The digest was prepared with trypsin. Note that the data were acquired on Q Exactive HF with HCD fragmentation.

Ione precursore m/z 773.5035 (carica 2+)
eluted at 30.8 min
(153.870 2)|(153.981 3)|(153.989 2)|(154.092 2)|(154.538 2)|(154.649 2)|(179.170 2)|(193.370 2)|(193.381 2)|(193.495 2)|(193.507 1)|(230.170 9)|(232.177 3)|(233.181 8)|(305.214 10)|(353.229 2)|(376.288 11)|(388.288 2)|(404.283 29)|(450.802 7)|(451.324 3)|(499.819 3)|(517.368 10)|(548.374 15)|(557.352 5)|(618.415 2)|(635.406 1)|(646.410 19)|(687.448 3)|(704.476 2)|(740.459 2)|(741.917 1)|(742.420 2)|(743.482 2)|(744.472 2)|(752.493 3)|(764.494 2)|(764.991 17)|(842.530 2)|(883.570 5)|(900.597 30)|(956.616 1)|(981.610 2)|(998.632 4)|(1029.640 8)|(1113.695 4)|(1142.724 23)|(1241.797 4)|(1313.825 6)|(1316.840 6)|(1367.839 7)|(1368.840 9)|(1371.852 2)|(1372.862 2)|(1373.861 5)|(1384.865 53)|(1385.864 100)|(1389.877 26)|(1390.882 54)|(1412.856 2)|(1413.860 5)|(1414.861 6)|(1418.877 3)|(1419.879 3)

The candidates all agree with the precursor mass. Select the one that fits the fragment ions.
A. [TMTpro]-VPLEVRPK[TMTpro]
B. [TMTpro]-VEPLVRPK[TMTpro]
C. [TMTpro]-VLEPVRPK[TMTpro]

C, peptide [TMTpro]-VLEPVRPK[TMTpro].

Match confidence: 99%
Peak assignments: 305.214 [cleaved tag], 353.229 [int. PVR], 376.288 [a1], 404.283 [b1], 450.802 [y5²⁺], 451.324 [y1], 499.819 [b6²⁺], 517.368 [b2], 548.374 [y2], 618.415 [a3], 646.410 [b3], 687.448 [y3-NH3], 704.476 [y3], 764.494 [p-H2O²⁺], 764.991 [p-NH3²⁺], 842.530 [b5], 883.570 [y5-NH3], 900.597 [y5], 981.610 [b6-NH3], 998.632 [b6], 1029.640 [y6], 1142.724 [y7]